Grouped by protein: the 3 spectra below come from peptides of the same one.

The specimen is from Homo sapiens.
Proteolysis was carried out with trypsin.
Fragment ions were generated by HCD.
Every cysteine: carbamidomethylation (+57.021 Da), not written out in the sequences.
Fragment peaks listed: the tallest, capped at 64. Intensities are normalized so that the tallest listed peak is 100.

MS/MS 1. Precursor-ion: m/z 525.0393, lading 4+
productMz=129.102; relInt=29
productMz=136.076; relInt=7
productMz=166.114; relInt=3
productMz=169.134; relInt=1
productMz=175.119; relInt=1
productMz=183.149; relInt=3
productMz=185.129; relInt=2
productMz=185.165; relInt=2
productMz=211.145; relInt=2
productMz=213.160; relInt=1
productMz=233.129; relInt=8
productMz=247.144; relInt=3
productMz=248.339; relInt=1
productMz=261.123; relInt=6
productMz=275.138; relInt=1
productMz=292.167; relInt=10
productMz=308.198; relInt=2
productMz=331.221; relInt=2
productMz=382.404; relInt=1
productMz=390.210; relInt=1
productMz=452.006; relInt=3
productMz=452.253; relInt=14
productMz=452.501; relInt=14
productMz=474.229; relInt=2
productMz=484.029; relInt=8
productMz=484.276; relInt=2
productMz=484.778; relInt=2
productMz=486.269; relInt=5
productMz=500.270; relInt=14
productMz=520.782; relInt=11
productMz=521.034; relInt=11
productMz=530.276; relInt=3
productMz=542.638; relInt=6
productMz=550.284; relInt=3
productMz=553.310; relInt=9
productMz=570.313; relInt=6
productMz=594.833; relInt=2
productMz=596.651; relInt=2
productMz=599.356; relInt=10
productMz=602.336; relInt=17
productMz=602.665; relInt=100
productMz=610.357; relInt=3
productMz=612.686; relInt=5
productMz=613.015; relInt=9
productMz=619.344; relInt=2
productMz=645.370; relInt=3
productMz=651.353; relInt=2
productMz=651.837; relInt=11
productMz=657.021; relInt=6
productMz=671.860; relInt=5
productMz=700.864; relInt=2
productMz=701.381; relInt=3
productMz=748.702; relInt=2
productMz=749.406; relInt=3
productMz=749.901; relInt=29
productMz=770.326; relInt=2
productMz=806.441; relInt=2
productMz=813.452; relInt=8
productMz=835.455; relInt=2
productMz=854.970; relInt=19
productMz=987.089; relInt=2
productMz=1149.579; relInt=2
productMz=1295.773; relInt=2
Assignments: y1 (175.119), y2 (331.221), y2^2 (166.114), y8^2 (530.276), y10^2 (651.837), y12^2 (749.901), y12^3 (500.270), y13^2 (806.441), y14^2 (854.970), y14^3 (570.313), y15^3 (602.665), y15^4 (452.253), y16^3 (657.021), b2 (292.167), b4 (486.269), b5 (599.356), b2-NH3 (275.138), parent-NH3^4 (520.782), internal PL-CO (183.149), internal PL (211.145), internal YP-CO (233.129), internal YP (261.123), internal PPL (308.198), internal PPLPVD (619.344), imm Y (136.076), y15^4 isotope (452.501), parent-NH3^4 isotope (521.034)
Peptide candidates:
#1 KYPPLPVDKLEEEIN(deam)RR 99%

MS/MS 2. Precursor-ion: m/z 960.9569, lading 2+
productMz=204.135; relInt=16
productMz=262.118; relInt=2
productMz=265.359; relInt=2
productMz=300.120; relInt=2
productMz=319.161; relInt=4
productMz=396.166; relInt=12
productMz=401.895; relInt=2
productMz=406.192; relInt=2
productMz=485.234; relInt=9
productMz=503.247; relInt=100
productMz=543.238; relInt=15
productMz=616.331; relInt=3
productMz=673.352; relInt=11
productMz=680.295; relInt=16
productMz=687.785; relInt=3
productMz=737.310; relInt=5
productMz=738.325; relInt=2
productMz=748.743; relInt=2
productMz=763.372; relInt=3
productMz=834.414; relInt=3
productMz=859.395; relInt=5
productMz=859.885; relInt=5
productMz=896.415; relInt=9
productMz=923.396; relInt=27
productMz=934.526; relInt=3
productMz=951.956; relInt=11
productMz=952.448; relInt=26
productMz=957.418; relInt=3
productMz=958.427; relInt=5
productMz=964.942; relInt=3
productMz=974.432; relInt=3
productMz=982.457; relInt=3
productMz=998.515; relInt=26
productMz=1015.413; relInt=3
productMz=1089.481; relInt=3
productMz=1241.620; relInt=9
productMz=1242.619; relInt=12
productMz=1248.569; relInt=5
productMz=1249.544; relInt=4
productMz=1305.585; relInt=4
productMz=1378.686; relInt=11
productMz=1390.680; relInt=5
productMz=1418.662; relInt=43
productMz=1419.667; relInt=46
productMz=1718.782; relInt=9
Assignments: y2 (204.135), y3 (319.161), y4 (406.192), y5 (503.247), y6 (616.331), y7 (673.352), y10 (998.515), y12 (1241.620), y13 (1378.686), y14^2 (763.372), b3 (396.166), b4 (543.238), b5 (680.295), b6 (737.310), b7 (923.396), b10 (1248.569), b11 (1305.585), b12 (1418.662), b15^2 (859.395), y5-H2O (485.234), parent-H2O^2 (951.956), parent-NH3^2 (952.448), internal PSD (300.120), y12 isotope (1242.619), b12 isotope (1419.667)
Peptide candidates:
#1 (pyro)-QFHFHGWPEVGIPSDGK 99%

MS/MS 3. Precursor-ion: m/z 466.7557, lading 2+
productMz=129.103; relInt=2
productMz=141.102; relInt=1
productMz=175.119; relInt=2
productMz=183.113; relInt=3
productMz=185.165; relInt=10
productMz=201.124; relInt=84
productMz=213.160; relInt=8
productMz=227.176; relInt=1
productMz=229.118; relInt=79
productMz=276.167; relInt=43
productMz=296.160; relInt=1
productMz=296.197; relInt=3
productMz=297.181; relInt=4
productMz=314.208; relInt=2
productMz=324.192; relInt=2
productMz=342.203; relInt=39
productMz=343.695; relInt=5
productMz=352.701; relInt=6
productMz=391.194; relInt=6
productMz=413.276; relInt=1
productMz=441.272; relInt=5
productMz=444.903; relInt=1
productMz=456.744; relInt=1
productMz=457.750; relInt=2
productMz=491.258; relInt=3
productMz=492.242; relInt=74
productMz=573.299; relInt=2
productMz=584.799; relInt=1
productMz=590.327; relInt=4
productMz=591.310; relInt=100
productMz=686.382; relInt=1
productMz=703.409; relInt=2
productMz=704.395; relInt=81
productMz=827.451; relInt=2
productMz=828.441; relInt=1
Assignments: y1 (175.119), y2 (276.167), y3 (391.194), y4 (492.242), y5 (591.310), y5^2 (296.160), y6 (704.395), y6^2 (352.701), b2 (229.118), b3 (342.203), b4 (441.272), y5-H2O (573.299), y6-H2O (686.382), y6-H2O^2 (343.695), b3-H2O (324.192), a2 (201.124), a3 (314.208), a4 (413.276), parent-H2O^2 (457.750), internal LV-CO (185.165), internal LV (213.160), internal LL (227.176)
Peptide candidates:
#1 DLLVTN(deam)TR 99%

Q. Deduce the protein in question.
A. Receptor-type tyrosine-protein phosphatase alpha (PTPRA, P18433).

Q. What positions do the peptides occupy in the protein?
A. KYPPLPVDKLEEEINRR (217-233), DLLVTNTR (675-682), QFHFHGWPEVGIPSDGK (691-707).

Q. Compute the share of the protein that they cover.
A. The covered part amounts to 42 of 802 residues (5%).